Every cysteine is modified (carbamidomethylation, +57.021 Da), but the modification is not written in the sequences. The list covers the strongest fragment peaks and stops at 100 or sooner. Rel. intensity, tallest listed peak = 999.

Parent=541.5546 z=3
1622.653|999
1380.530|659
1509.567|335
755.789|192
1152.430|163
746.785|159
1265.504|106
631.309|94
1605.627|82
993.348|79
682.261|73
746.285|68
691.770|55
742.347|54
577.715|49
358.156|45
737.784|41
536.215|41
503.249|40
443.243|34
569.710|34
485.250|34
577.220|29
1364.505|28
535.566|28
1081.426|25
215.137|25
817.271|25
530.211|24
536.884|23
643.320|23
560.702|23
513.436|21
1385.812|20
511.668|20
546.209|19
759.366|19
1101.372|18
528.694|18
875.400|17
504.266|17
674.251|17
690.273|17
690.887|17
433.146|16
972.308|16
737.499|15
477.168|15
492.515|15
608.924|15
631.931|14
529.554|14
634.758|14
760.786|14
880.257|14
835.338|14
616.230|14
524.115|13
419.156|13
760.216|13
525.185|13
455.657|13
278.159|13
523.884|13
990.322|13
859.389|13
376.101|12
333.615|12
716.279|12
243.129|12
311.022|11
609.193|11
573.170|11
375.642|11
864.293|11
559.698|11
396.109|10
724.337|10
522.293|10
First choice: IEDLPQDQQEQAR with an iron(III) ion in place of three protons (+52.911 Da) (unlocalised) (0.90)
Organism: Periconia digitata
Observed mass: 1621.642 Da
Peak labels: 215.137 is a2; 243.129 is y4-H2O(2+); 358.156 is b3; 485.250 is y4-H2O; 503.249 is y4; 631.309 is y5; 682.261 is y11-NH3(2+); 742.347 is y6-NH3; 746.285 is y12-H2O(2+); 746.785 is y12-NH3(2+); 759.366 is y6; 864.293 is b7; 1152.430 is y9; 1265.504 is y10; 1380.530 is y11; 1509.567 is y12; 1622.653 is precursor

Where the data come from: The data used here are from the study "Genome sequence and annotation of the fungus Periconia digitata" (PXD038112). Species of origin: Periconia digitata. Conditions of this sample: strain: Y3 (CNCM I-4278); material: mycelium. Cleavage enzyme: trypsin. For these measurements the instrument was timsTOF Pro.